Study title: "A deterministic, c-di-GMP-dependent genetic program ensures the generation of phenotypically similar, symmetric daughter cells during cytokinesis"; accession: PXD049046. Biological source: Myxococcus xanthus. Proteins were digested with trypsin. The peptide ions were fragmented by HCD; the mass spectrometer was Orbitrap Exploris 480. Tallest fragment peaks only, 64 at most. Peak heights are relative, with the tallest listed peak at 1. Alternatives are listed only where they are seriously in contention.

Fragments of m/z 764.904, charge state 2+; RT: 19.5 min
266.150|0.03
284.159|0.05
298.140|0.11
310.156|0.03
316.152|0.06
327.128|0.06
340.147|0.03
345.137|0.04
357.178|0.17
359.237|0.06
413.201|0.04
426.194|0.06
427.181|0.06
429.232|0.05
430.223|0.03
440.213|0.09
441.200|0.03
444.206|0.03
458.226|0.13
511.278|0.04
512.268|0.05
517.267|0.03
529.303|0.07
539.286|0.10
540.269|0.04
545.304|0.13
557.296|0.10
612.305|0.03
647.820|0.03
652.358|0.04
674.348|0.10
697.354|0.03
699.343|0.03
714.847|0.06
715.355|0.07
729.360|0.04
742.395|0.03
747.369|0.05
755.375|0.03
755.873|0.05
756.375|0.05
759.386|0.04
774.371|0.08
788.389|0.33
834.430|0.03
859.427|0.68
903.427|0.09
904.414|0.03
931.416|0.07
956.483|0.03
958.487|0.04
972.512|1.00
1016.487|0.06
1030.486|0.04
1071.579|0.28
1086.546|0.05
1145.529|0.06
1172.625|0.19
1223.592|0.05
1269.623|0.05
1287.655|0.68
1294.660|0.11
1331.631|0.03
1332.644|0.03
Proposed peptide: LQDTVLANEGEIAR (prob. 99%)
Elemental formula: C64H109N19O24
Monoisotopic mass: 1527.7893 Da
Protein: Adventurous-gliding motility protein Z (aglZ, Q1D823)
Location: 364-377
Species: Myxococcus xanthus
Neutral mass: 1527.793 Da
Stretches of unproven order: L1-Q2, G10-E11, I12-R14
Fragment annotation:
359.237  y(3)
545.304  y(5)
674.348  y(6)
788.389  y(7)
859.427  y(8)
972.512  y(9)
1071.579  y(10)
1172.625  y(11)
1287.655  y(12)
357.178  b(3)
458.226  b(4)
557.296  b(5)
340.147  b(3)-NH3
440.213  b(4)-H2O
441.200  b(4)-NH3
539.286  b(5)-H2O
540.269  b(5)-NH3
298.140  DTV-H2O internal
316.152  DTV internal
429.232  DTVL internal
444.206  QDTV internal